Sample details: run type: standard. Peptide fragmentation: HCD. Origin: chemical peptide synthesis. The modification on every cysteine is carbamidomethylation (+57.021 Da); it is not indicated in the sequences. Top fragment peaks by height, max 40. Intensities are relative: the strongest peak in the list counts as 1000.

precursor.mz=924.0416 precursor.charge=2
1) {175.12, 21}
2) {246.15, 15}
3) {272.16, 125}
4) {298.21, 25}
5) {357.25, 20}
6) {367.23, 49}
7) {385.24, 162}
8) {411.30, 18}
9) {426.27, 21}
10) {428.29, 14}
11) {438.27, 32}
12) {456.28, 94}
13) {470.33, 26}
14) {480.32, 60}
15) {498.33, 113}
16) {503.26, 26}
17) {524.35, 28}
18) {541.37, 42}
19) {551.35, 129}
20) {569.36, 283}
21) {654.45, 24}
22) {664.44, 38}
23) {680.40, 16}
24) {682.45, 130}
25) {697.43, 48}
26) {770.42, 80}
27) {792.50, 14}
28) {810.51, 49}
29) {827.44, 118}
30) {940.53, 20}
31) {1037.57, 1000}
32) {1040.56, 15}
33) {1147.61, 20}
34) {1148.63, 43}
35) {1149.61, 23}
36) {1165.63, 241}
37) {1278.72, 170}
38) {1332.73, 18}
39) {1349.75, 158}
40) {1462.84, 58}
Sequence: SALLLALQPLGPGLQEAR
Confidence: 99%
Explained intensity: 91%
Cleavages seen: 12 of 17
Stretches of unproven order: S1-L3, P12-L14, Q15-E16
Peaks accounted for: 1037.57 y(10), 569.36 b(6), 1165.63 y(11), 1278.72 y(12), 385.24 b(4), 1349.75 y(13), 682.45 b(7), 551.35 b(6)-H2O, 272.16 b(3), 827.44 y(8), 498.33 b(5), 770.42 y(7), 480.32 b(5)-H2O, 1462.84 y(14), 810.51 b(8), 367.23 b(4)-H2O, 541.37 a(6), 664.44 b(7)-H2O, 470.33 a(5), 503.26 y(4), 298.21 int. ALL, 654.45 a(7), 426.27 int. LALQ, 175.12 y(1), 357.25 a(4), 1147.61 y(11)-H2O, 940.53 y(9), 1332.73 y(13)-NH3, 246.15 y(2), 792.50 b(8)-H2O